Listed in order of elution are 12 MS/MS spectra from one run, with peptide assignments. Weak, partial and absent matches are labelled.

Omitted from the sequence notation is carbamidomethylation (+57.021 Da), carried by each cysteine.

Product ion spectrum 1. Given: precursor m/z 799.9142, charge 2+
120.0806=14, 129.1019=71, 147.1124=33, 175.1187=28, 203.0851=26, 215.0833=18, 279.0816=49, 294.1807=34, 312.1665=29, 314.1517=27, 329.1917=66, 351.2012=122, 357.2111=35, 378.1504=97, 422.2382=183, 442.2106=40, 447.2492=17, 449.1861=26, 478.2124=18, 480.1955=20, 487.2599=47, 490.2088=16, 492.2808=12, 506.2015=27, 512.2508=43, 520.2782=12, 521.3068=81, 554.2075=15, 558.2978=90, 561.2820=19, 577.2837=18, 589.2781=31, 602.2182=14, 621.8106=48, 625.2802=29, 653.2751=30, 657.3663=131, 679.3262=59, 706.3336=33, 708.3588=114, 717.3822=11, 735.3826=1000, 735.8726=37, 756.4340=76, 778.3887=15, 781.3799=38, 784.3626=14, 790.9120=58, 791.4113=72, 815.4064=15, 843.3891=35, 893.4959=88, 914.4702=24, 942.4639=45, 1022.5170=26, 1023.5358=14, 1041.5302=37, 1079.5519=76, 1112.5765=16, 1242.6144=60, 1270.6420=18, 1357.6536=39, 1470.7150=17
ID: KLDYGQ[+0.9840]HVVAGTPGR (99%)
Interpreted peaks:
175.1187: y1
312.1665: y3-NH3
329.1917: y3
357.2111: b3
447.2492: y9++
487.2599: y5
492.2808: a4
520.2782: b4
558.2978: y6
621.8106: y12++
657.3663: y7
679.3262: y13++
706.3336: b6
735.8726: y14++
756.4340: y8
790.9120: prec-H2O++
791.4113: prec-NH3++
815.4064: a7
843.3891: b7
893.4959: y9
914.4702: a8
942.4639: b8
1023.5358: b9-H2O
1041.5302: b9
1079.5519: y11
1112.5765: b10
1242.6144: y12
1270.6420: b12
1357.6536: y13
1470.7150: y14

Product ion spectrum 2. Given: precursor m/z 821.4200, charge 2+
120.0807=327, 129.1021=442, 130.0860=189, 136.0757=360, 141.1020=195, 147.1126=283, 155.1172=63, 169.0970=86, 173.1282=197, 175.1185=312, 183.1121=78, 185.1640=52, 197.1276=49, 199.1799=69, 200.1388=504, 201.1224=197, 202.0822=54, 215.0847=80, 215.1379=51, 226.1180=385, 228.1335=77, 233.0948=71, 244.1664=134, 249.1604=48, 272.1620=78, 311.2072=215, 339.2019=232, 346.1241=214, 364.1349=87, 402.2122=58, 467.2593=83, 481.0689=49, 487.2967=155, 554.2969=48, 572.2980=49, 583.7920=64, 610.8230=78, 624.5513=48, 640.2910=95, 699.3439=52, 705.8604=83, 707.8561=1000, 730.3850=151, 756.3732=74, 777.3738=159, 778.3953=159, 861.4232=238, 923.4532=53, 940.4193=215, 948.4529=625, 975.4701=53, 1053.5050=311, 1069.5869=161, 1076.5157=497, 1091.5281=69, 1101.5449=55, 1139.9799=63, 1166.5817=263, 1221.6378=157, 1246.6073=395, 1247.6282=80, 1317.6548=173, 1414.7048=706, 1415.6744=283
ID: NIPAGLQSMNQ[+0.9840]ALQR (70%); or NIPAGLQSMN[+0.9840]QALQR (25%)
The doubt is over which residue is modified.
Interpreted peaks (first sequence):
141.1020: internal PA-CO
169.0970: internal PA
175.1185: y1
200.1388: a2
226.1180: internal PAG
228.1335: b2
339.2019: internal IPAG
467.2593: internal PAGLQ
487.2967: y4
699.3439: y13-NH3++
707.8561: y13++
730.3850: y6
861.4232: y7
948.4529: y8
1076.5157: y9
1246.6073: y11
1317.6548: y12
1414.7048: y13

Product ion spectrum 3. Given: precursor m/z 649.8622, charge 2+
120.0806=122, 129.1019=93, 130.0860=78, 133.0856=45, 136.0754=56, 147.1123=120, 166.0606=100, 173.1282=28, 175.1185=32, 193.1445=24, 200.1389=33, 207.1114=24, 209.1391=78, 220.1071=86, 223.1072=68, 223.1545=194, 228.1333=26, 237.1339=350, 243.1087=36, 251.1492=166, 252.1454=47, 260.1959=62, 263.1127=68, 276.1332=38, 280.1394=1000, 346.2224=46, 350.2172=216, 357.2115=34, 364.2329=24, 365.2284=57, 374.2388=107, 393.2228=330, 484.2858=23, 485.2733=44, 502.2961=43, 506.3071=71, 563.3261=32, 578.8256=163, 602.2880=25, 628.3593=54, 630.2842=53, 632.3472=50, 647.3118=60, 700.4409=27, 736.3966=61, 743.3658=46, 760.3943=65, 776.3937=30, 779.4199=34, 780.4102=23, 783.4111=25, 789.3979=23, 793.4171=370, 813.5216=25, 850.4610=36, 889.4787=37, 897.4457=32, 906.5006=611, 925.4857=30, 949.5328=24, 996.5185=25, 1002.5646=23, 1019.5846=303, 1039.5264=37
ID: [+43.0058]-VHILGSFQNIK (99%)
Interpreted peaks:
120.0806: immonium F
129.1019: y1-H2O
130.0860: y1-NH3
147.1123: y1
200.1389: internal NI-CO
223.1545: internal HI-CO
228.1333: internal NI
243.1087: internal QN
251.1492: internal HI
252.1454: a2
260.1959: y2
276.1332: internal FQ
280.1394: b2
357.2115: y3-NH3
364.2329: internal HIL
365.2284: a3
374.2388: y3
393.2228: b3
484.2858: y4-H2O
485.2733: y4-NH3
502.2961: y4
506.3071: b4
563.3261: b5
578.8256: y10++
632.3472: b6-H2O
736.3966: y6
776.3937: y7-NH3
779.4199: b7-H2O
793.4171: y7
889.4787: y8-NH3
906.5006: y8
925.4857: b8
1002.5646: y9-NH3
1019.5846: y9
1039.5264: b9

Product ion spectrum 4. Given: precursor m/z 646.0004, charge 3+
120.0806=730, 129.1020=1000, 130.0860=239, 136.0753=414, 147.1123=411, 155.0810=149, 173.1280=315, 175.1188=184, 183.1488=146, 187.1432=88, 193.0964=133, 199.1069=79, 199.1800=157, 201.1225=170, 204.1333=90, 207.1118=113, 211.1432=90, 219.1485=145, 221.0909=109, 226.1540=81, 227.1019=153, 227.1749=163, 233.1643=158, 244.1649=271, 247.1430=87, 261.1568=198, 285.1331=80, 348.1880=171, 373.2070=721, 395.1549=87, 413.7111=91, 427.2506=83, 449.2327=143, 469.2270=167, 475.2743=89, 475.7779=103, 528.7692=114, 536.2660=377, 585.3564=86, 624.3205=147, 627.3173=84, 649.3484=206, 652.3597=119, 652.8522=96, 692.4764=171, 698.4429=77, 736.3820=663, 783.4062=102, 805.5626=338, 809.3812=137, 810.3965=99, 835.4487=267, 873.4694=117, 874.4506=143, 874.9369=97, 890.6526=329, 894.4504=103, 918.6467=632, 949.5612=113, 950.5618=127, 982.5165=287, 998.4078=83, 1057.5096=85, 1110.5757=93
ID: [+43.0058]-KQELFHQFVSLSTSGGK (99%)
Interpreted peaks:
120.0806: immonium F
129.1020: y1-H2O
130.0860: y1-NH3
147.1123: y1
204.1333: y2
261.1568: y3
348.1880: y4
413.7111: b6++
449.2327: y5
469.2270: b7-NH3++
536.2660: y6
624.3205: y12++
649.3484: y7
736.3820: y8
810.3965: y15-NH3++
835.4487: y9
982.5165: y10
1110.5757: y11

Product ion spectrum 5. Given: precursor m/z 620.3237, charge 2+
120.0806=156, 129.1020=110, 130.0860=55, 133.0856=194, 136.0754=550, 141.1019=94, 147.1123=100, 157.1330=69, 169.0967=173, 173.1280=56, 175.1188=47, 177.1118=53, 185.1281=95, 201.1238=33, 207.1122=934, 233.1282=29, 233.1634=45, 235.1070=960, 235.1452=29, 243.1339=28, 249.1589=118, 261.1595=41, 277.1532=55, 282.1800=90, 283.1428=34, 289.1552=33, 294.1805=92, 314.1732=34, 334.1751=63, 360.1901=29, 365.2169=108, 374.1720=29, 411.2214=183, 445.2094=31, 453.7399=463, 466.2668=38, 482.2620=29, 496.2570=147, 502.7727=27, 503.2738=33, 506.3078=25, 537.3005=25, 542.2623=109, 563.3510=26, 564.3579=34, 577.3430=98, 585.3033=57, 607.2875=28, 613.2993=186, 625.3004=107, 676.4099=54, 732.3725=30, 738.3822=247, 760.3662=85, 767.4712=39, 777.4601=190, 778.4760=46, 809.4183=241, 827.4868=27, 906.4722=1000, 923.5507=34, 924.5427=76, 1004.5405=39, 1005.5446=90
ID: AYVPALQ[+0.9840]MAFK (99%)
Interpreted peaks:
120.0806: immonium F
129.1020: y1-H2O
130.0860: y1-NH3
136.0754: immonium Y
141.1019: internal PA-CO
147.1123: y1
157.1330: internal AL-CO
169.0967: internal PA
185.1281: internal AL
207.1122: a2
235.1070: b2
243.1339: internal LQ[+0.9840]
277.1532: y2-NH3
282.1800: internal PAL
294.1805: y2
334.1751: b3
360.1901: internal YVP
365.2169: y3
374.1720: internal LQ[+0.9840]M
411.2214: internal PALQ[+0.9840]
445.2094: internal ALQ[+0.9840]M
453.7399: y8++
496.2570: y4
503.2738: y9++
542.2623: internal PALQ[+0.9840]M
613.2993: internal PALQ[+0.9840]MA
625.3004: y5
738.3822: y6
809.4183: y7
906.4722: y8
1005.5446: y9

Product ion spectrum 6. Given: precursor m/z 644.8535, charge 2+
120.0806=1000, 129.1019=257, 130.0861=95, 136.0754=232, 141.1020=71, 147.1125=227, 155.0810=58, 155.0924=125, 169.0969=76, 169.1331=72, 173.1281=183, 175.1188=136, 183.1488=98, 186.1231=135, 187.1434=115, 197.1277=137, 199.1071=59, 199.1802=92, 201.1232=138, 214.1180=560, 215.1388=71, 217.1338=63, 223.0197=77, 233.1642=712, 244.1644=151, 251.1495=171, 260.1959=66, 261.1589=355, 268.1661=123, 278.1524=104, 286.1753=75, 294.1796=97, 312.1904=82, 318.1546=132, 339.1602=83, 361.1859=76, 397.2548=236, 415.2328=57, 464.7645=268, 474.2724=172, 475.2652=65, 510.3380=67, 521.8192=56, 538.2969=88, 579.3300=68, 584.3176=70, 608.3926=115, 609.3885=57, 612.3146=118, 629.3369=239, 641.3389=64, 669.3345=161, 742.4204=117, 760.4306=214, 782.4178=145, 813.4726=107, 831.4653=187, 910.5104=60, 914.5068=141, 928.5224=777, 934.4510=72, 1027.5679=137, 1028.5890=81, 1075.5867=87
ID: [+43.0058]-GIFPASYIHLK (99%)
Interpreted peaks:
120.0806: immonium F
129.1019: y1-H2O
130.0861: y1-NH3
136.0754: immonium Y
141.1020: internal PA-CO
147.1125: y1
169.0969: internal PA
186.1231: a2
214.1180: b2
233.1642: internal IF-CO
251.1495: internal IH
260.1959: y2
261.1589: internal IF
361.1859: b3
397.2548: y3
464.7645: y8++
510.3380: y4
538.2969: y9++
669.3345: internal PASYIH
742.4204: y6-H2O
760.4306: y6
831.4653: y7
910.5104: y8-H2O
928.5224: y8
1075.5867: y9

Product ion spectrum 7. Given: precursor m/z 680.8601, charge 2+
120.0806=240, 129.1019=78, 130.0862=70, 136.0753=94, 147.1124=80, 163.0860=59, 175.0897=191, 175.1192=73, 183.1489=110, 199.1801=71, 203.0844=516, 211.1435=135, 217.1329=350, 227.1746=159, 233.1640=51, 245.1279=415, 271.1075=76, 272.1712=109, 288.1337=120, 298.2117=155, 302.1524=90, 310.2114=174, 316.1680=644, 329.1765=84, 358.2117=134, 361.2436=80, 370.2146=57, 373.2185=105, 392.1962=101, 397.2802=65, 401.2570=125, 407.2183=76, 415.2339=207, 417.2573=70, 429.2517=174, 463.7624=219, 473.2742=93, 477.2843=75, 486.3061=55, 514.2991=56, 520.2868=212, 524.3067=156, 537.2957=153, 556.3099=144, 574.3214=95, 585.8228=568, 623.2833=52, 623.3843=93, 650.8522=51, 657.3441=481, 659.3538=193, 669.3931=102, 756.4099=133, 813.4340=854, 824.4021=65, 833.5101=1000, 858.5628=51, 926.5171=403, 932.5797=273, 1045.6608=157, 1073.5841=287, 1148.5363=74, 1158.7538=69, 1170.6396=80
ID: [+43.0058]-FPFLGVHFTPR (99%)
Interpreted peaks:
120.0806: immonium F
163.0860: a1
175.1192: y1
272.1712: y2
288.1337: b2
329.1765: y5++
358.2117: internal PFL
373.2185: y3
407.2183: y7++
415.2339: internal PFLG
463.7624: y8++
514.2991: internal PFLGV
520.2868: y4
537.2957: y9++
585.8228: y10++
657.3441: y5
756.4099: y6
813.4340: y7
926.5171: y8
1073.5841: y9
1170.6396: y10

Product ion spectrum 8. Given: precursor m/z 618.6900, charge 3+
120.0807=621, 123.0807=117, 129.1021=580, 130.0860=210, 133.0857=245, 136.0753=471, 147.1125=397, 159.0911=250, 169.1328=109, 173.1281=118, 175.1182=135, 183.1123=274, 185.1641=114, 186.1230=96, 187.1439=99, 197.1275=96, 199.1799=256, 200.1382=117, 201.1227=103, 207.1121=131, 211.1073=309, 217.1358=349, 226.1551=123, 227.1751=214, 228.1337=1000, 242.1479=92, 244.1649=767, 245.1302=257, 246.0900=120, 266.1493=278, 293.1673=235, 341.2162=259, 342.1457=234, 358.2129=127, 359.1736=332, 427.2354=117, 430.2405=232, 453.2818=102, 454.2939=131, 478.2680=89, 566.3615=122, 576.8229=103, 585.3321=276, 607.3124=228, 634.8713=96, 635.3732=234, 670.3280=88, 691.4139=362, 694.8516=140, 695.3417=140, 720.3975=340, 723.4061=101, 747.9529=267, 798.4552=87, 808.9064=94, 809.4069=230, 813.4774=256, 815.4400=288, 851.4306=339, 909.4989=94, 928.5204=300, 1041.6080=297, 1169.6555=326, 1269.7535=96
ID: LNMILVQILKQEWPK at M+1 (90%)
Interpreted peaks:
129.1021: y1-H2O
130.0860: y1-NH3
147.1125: y1
159.0911: immonium W
199.1799: internal IL-CO
200.1382: a2
207.1121: y3-NH3++
211.1073: b2-NH3
217.1358: internal MI-CO
226.1551: y2-H2O
227.1751: internal IL
228.1337: b2
242.1479: internal QI
244.1649: y2
245.1302: internal MI
246.0900: internal NM
341.2162: internal LVQ
342.1457: b3-NH3
358.2129: internal MIL
359.1736: b3
430.2405: y3
576.8229: y9-NH3++
634.8713: y10++
635.3732: y10++ iso1
691.4139: y11++
747.9529: y12++
813.4774: y13++
815.4400: y6
928.5204: y7
1041.6080: y8
1169.6555: y9

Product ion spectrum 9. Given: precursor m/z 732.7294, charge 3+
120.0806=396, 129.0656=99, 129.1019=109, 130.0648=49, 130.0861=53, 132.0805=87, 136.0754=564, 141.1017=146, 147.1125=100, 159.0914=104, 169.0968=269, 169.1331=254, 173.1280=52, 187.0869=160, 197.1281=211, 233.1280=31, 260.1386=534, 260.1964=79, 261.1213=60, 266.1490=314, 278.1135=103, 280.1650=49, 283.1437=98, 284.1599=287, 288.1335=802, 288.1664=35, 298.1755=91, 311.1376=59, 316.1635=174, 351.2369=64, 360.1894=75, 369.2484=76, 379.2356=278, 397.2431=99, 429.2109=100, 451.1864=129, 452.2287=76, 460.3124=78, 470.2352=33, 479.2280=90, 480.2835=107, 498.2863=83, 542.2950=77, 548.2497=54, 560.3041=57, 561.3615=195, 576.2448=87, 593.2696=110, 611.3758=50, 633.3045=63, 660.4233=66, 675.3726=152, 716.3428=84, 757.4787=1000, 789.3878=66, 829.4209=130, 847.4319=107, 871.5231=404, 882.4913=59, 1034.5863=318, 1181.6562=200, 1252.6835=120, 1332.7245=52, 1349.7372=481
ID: TWYPVSIPAFYNPVTSLLK (99%)
Interpreted peaks:
120.0806: immonium F
129.1019: y1-H2O
130.0861: y1-NH3
136.0754: immonium Y
141.1017: internal PA-CO
147.1125: y1
159.0914: immonium W
169.0968: internal PA
169.1331: internal PV-CO
197.1281: internal PV
233.1280: internal YP-CO
260.1386: a2
260.1964: y2
261.1213: internal YP
266.1490: internal PVS-H2O
278.1135: internal YN
280.1650: internal SIP-H2O
283.1437: internal FY-CO
284.1599: internal PVS
288.1335: b2
298.1755: internal SIP
311.1376: internal FY
316.1635: internal PAF
360.1894: internal YPV
397.2431: internal PVSI
460.3124: y4
479.2280: internal PAFY
548.2497: b4
561.3615: y5
593.2696: internal PAFYN
611.3758: internal PVTSLL
660.4233: y6
675.3726: y12++
716.3428: b6-H2O
757.4787: y7
829.4209: b7-H2O
847.4319: b7
871.5231: y8
1034.5863: y9
1181.6562: y10
1252.6835: y11
1332.7245: y12-NH3
1349.7372: y12

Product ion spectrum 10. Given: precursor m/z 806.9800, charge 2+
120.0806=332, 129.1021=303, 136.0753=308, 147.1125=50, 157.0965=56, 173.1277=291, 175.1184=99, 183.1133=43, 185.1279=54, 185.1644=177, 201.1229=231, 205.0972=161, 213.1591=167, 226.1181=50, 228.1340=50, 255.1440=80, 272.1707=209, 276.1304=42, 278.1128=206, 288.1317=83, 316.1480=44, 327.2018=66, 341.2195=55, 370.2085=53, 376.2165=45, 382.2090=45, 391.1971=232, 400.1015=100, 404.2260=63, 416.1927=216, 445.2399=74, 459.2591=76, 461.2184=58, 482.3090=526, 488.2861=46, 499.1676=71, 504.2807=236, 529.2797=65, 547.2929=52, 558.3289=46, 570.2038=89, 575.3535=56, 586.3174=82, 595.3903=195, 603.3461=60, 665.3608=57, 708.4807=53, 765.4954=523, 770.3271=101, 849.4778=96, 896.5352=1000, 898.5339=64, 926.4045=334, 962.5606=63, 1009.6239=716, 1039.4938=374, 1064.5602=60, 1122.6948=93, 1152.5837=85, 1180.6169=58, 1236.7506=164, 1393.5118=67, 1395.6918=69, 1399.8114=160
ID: VLYNLIMGLLPLPR at M+1 (90%)
Interpreted peaks:
136.0753: immonium Y
175.1184: y1
185.1644: a2
213.1591: b2
228.1340: internal NL
255.1440: y2-NH3
272.1707: y2
278.1128: internal YN
341.2195: internal NLI
376.2165: b3
391.1971: internal LYN
482.3090: y4
504.2807: internal LYNL
575.3535: a5
586.3174: b5-NH3
595.3903: y5
603.3461: b5
708.4807: y6
765.4954: y7
896.5352: y8
1009.6239: y9
1122.6948: y10
1236.7506: y11
1399.8114: y12

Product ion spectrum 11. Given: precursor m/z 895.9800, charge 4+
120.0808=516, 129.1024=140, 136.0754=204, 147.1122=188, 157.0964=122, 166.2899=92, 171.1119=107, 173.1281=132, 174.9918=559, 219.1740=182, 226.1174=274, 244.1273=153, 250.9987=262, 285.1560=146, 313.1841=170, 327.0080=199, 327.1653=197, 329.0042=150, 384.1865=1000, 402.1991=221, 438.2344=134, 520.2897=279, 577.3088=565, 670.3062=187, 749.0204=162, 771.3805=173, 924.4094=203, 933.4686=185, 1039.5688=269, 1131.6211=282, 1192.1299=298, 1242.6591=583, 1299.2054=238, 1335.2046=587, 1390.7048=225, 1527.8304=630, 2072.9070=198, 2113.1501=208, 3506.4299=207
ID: [+43.0058]-SLTGVVNAQALTSAFSPHTKPWIGLAEALGTLMR (90%)
Interpreted peaks:
120.0808: immonium F
129.1024: internal GV-CO
157.0964: internal GV
171.1119: internal IG
226.1174: b2-H2O
244.1273: b2
285.1560: internal VNA
313.1841: internal VVN
327.1653: b3-H2O
384.1865: b4-H2O
402.1991: b4
520.2897: y4
577.3088: y5
1039.5688: y19++
1131.6211: y11
1192.1299: y22++
1242.6591: y23++
1299.2054: y24++
1527.8304: y14

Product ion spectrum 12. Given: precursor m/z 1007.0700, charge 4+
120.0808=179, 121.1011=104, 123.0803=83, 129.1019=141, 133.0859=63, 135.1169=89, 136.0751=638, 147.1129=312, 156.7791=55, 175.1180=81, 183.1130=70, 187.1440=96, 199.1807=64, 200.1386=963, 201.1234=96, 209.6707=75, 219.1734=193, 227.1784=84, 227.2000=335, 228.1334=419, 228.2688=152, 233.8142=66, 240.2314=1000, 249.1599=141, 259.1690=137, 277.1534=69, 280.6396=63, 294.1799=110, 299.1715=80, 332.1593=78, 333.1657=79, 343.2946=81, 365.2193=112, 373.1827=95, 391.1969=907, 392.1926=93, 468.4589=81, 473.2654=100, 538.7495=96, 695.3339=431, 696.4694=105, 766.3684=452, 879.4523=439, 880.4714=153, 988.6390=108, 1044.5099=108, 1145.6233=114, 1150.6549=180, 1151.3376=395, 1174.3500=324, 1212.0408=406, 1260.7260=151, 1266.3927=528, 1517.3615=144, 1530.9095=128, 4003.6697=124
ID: NLYIAGFSLLLSFLLRRLVTLISQQ[+0.9840]ATLLASNEAFK (50%); or NLYIAGFSLLLSFLLRRLVTLISQ[+0.9840]QATLLASNEAFK (40%)
The doubt is over which residue is modified.
Interpreted peaks (first sequence):
120.0808: immonium F
129.1019: y1-H2O
136.0751: immonium Y
147.1129: y1
183.1130: y3++
200.1386: a2
201.1234: internal SL
228.1334: b2
277.1534: y2-NH3
294.1799: y2
365.2193: y3
373.1827: b3-H2O
391.1969: b3
695.3339: y6
766.3684: y7
879.4523: y8
1517.3615: b27++

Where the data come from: Species of origin: Homo sapiens. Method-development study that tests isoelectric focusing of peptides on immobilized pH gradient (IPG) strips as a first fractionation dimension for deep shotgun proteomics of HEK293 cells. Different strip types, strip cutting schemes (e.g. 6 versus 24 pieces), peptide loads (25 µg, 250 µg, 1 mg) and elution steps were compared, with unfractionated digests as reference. The sample: run type: fraction series; strain: HEK293; material: cells; dose: 1 mg peptide; fraction: 06. The protease here was trypsin. Fragmentation technique: HCD.